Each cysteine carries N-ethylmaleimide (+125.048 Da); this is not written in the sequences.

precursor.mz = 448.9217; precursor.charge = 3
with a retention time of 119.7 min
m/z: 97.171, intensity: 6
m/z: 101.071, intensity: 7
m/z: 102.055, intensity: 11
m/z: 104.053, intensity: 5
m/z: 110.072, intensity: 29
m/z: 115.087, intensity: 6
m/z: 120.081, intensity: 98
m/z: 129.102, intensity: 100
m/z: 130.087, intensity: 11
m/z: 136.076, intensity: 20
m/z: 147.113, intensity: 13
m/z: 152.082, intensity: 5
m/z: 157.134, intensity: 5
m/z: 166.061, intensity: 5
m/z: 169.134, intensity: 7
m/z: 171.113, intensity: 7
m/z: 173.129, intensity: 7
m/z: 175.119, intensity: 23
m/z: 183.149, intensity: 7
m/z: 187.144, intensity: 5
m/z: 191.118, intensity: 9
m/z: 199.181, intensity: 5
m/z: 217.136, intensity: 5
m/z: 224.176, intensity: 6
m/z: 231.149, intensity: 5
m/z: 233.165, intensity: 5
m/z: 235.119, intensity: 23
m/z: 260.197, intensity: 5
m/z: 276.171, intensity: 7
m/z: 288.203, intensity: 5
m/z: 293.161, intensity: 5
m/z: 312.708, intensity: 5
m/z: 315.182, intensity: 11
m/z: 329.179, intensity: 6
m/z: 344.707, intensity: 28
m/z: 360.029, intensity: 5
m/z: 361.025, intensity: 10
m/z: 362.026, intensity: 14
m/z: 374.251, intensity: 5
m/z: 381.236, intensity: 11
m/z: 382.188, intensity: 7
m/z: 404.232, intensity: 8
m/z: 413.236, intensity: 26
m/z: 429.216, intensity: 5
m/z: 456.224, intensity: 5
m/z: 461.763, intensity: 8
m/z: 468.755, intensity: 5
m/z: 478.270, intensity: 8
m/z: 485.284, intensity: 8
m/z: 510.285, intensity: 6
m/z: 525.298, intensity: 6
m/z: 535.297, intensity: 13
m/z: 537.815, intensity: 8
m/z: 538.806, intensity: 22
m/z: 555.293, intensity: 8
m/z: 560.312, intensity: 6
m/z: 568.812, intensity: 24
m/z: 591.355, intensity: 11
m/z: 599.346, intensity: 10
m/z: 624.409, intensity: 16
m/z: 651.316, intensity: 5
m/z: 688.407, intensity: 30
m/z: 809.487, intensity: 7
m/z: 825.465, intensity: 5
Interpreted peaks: y1 147.113; y2 260.197; y4 478.270; y5 591.355; y6 688.407; y6²⁺ 344.707; y7 825.465; y7²⁺ 413.236; y8²⁺ 461.763; y9²⁺ 535.297; y10²⁺ 599.346; b2 276.171; b5²⁺ 329.179; y1-H2O 129.102; y1-NH3 130.087; y6-CH4SO 624.409; y6-CH4SO²⁺ 312.708; y7-CH4SO²⁺ 381.236; int. FPH 382.188; int. PLAM(+15.99) 429.216; int. KFPH 510.285; imm. M 104.053; imm. H 110.072; imm. F 120.081
Assignment: FKFPHPLAM(+15.99)IK (99%)
PTMs: oxidation on M9
Elemental formula: C66H101N15O13S
Mass error: +0.6 ppm
Share of listed intensity explained: 57%
Cleavages seen: 9 of 10
Protein match: Glucosidase II subunit alpha (GCS2alpha, Q7KMM4)
Protein's organism: Drosophila melanogaster
Observed mass: 1343.743 Da
Residues whose order the peaks leave open: A8-M9

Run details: Species: Drosophila melanogaster. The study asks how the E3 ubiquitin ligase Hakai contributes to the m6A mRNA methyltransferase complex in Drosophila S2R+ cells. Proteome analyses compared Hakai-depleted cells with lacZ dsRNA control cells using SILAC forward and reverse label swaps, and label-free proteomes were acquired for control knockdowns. The sample: strain: S2R+; material: cells; genotype: control knockdown (lacZ dsRNA). Peptides were produced with trypsin as the protease. Note that the data were acquired on Q Exactive Plus with HCD fragmentation.